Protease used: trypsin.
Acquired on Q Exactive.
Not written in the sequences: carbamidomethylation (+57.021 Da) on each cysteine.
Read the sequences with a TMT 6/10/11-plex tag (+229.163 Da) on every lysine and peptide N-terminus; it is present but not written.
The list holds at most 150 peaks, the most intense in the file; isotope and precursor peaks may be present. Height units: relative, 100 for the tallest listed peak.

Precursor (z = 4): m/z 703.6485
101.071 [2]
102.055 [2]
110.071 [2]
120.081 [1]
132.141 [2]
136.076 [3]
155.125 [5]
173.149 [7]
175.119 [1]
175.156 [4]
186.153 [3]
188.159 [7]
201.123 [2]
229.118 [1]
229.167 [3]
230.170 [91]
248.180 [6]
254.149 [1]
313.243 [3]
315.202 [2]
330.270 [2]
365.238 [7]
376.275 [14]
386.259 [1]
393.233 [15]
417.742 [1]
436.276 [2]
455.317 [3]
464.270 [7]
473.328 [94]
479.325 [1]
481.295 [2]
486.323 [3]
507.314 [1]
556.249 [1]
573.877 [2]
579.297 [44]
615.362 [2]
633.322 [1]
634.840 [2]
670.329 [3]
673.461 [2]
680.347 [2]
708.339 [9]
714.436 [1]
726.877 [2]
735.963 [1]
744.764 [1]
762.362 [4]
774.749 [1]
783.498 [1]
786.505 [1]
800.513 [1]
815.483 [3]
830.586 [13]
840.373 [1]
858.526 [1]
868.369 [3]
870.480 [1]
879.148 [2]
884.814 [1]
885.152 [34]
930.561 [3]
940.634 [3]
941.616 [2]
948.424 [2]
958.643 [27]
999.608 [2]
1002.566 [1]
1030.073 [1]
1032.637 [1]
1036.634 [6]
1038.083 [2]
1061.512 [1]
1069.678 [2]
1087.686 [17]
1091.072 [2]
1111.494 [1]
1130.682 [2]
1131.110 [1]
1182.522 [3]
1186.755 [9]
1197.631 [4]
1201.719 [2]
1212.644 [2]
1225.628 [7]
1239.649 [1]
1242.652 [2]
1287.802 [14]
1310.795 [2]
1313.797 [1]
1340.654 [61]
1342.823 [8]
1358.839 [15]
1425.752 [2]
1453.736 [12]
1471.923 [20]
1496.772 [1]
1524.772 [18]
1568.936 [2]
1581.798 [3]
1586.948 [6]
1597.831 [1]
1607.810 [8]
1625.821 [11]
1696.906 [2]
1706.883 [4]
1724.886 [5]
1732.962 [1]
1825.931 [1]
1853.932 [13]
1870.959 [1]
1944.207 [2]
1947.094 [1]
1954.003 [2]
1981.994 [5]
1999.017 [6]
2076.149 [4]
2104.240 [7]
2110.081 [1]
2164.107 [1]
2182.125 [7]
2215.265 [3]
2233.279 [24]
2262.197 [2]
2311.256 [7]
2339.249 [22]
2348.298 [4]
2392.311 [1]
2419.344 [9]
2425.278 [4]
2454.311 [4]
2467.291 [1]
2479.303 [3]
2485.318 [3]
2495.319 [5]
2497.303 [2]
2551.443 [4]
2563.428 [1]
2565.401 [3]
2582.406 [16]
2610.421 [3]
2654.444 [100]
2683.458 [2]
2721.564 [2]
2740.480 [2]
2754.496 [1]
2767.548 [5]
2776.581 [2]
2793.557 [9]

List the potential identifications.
{"YADECKDIATVEQKPK": "99%"}

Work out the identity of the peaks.
376.275 (y1+), 473.328 (y2+), 830.586 (y3+), 958.643 (y4+), 1087.686 (y5+), 1186.755 (y6+), 1287.802 (y7+), 1358.839 (y8+), 1471.923 (y9+), 1586.948 (y10+), 1944.207 (y11+), 2104.240 (y12+), 2233.279 (y13+), 2348.298 (y14+), 2419.344 (y15+), 393.233 (b1+), 464.270 (b2+), 579.297 (b3+), 708.339 (b4+), 868.369 (b5+), 1225.628 (b6+), 1340.654 (b7+), 1453.736 (b8+), 1524.772 (b9+), 1625.821 (b10+), 1724.886 (b11+), 1853.932 (b12+), 1981.994 (b13+), 2339.249 (b14+), 455.317 (y2-H2O+), 940.634 (y4-H2O+), 941.616 (y4-NH3+), 1069.678 (y5-H2O+), 1568.936 (y10-H2O+), 2215.265 (y13-H2O+), 1607.810 (b10-H2O+), 1706.883 (b11-H2O+), 365.238 (a1+), 436.276 (a2+), 680.347 (a4+), 840.373 (a5+), 1197.631 (a6+), 1496.772 (a9+), 1597.831 (a10+), 1696.906 (a11+), 1825.931 (a12+), 1954.003 (a13+), 2311.256 (a14+), 201.123 (int TV), 229.118 (int DI), 486.323 (int QK), 615.362 (int EQK), 633.322 (int CKD), 714.436 (int VEQK), 762.362 (int DECK), 101.071 (Imm-Q), 102.055 (Imm-E), 136.076 (Imm-Y), 230.170 (cleaved tag)

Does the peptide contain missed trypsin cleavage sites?
Yes, 1: after K6.

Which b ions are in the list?
b1, b2, b3, b4, b5, b6, b7, b8, b9, b10, b11, b12, b13 and b14.

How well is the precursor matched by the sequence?
The error is -0.4 ppm, given a calculated m/z of 703.6488.